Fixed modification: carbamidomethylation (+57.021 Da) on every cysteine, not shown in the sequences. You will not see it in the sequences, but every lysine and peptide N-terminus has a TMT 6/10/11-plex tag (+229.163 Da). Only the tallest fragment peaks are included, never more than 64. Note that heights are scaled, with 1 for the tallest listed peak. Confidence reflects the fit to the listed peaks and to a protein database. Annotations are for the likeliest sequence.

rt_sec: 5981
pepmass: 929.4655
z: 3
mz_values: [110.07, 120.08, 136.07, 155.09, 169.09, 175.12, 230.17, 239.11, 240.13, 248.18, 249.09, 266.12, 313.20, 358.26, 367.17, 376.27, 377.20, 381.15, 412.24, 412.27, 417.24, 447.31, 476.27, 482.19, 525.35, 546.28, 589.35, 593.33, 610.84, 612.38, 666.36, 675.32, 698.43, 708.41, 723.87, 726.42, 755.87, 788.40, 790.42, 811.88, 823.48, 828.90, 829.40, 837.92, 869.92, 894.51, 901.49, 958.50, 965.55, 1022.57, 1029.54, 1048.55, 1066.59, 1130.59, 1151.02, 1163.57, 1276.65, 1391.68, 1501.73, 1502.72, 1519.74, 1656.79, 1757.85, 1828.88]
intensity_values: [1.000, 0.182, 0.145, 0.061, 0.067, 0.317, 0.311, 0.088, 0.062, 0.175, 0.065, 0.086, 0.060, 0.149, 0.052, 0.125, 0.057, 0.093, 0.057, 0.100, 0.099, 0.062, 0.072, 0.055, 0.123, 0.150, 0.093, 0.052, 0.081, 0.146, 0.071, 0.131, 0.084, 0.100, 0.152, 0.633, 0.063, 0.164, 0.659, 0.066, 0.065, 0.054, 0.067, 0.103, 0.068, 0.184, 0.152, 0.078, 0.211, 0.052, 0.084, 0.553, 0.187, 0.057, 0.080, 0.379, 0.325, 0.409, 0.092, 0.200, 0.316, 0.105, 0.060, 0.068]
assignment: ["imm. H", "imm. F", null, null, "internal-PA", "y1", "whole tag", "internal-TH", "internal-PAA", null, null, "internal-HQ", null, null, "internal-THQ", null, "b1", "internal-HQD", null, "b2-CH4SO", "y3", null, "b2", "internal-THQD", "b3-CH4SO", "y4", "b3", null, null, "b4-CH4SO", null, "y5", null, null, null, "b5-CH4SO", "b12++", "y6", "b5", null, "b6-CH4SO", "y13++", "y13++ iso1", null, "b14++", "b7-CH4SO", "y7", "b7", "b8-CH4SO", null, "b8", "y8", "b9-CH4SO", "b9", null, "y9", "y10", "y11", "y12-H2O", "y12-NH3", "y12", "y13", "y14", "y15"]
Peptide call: M(+15.99)VISNPAATHQDIDFLIEEIER (confidence 99%)
Modifications: oxidation on M1
Formula: C119[13C]4H197N30[15N]O40S
Precursor error: -14.8 ppm
Explained intensity: 83%
Cleavages seen: 18 of 21
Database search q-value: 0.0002
From protein: Glutamate decarboxylase 2 (Gad2, P48320)
Species: Mus musculus
Measured neutral mass: 2785.375 Da

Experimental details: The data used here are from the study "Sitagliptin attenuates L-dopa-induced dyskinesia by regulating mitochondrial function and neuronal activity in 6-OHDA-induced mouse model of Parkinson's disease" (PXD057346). Origin (species): Mus musculus. Conditions of this sample: run type: fraction series; material: striatum; mixed conditions: vehicle + L-dopa and sitagliptin + L-dopa; fraction: fraction 07. Digestion was done with trypsin. For these measurements the instrument was Orbitrap Exploris 240 and fragmentation was done by HCD.